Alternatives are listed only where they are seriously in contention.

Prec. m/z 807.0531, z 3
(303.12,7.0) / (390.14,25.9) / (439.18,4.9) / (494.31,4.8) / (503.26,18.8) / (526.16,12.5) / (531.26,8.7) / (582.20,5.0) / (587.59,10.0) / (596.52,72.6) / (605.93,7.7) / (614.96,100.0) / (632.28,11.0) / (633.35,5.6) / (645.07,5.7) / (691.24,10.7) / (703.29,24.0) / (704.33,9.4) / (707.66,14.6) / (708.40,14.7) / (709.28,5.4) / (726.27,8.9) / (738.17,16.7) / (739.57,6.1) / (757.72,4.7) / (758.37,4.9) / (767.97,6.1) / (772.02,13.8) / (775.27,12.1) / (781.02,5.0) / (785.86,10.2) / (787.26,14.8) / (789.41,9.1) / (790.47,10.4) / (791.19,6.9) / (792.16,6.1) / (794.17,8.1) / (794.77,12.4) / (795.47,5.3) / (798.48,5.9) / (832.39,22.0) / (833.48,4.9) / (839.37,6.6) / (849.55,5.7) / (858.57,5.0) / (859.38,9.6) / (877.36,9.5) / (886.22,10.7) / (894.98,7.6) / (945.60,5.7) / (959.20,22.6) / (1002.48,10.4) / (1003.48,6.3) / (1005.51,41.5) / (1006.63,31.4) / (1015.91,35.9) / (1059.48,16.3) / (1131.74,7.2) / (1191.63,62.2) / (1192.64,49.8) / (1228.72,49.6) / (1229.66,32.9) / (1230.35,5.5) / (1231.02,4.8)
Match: [+229.1629]-TEAC[+57.0215]GEQWPEGLEAEISQR (confident)
Protein: Pyruvate, phosphate dikinase (PPDK, A0SNX6) | Protein positions: 45-63 | Observed mass: 2418.137 Da | Cleavage: one end was not made by the enzyme | Stretches of unproven order: T1-A3, G5-E6, Q18-R19
Marked peaks: y3 at 390.14; y4 or a3 at 503.26; b3 at 531.26; b8 2+ at 596.52; y11-H2O 2+ at 605.93; y11 2+ at 614.96; y5 at 632.28; y5 13C at 633.35; b9 2+ at 645.07; b4 at 691.24; y6 at 703.29; y6 13C at 704.33; y12 2+ at 707.66; b11 2+ at 738.17; y13 2+ at 772.02; b12 2+ at 794.77; y7 at 832.39; y7 13C at 833.48; b6-H2O or b13 2+ at 859.38; b6 at 877.36; y8 at 945.60; b15 2+ at 959.20; y9 at 1002.48; y9 13C at 1003.48; b7 at 1005.51; b7 13C at 1006.63; b16 2+ at 1015.91; b17 2+ at 1059.48; b8 at 1191.63; b8 13C at 1192.64; y11 at 1228.72; y11 13C at 1229.66

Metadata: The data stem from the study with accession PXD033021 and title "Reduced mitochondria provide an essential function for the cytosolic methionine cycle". Taxonomy: Paratrimastix pyriformis. Recorded for this sample: material: cells; tmt channels: differential centrifugation subcellular fractions (LOPIT). enzyme=trypsin. The spectra come from Orbitrap Fusion, and fragmentation was by CID. Fragments were measured at unit resolution, so match them within 0.5 m/z.